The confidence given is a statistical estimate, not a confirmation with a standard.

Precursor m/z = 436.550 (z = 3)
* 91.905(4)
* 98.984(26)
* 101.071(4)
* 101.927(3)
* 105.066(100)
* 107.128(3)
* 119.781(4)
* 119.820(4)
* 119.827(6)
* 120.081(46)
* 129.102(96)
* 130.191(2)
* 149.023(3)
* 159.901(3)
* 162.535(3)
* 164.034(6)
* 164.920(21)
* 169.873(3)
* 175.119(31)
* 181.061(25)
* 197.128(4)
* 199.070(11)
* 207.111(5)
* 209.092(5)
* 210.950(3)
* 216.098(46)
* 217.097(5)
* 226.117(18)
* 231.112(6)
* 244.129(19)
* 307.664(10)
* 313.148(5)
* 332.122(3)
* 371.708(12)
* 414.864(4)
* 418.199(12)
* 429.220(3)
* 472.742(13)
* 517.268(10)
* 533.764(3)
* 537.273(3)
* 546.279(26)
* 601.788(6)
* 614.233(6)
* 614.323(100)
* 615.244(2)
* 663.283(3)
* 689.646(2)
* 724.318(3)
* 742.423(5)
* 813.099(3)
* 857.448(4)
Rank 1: SQFSDKPVQDR with an M+1 precursor (90%)
Modifications: none
Elemental formula: C55H87N17O20
Cleavages seen: 8 of 10
From protein: Chitinase domain-containing protein 1 (CHID1, Q9BWS9)
Position in protein: 38-48
Neutral mass: 1306.628 Da (M+1 peak)
Fragment assignments:
| m/z | ion |
|---|---|
| 101.071 | immonium Q |
| 120.081 | immonium F |
| 175.119 | y1 |
| 197.128 | int. PV |
| 199.070 | b2-NH3 |
| 216.098 | b2 |
| 244.129 | int. DK |
| 307.664 | y5^2 |
| 371.708 | y6^2 |
| 418.199 | y3 |
| 429.220 | y7^2 |
| 472.742 | y8^2 |
| 517.268 | y4 |
| 537.273 | y9-H2O^2 |
| 546.279 | y9^2 |
| 601.788 | y10-NH3^2 |
| 614.323 | y5 |
| 742.423 | y6 |
| 857.448 | y7 |

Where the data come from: The sample was sourced from Homo sapiens. Sample details: material: cord blood-derived erythroid cells; method: label-free, Q Exactive. The protease here was trypsin. How were the ions fragmented? By HCD.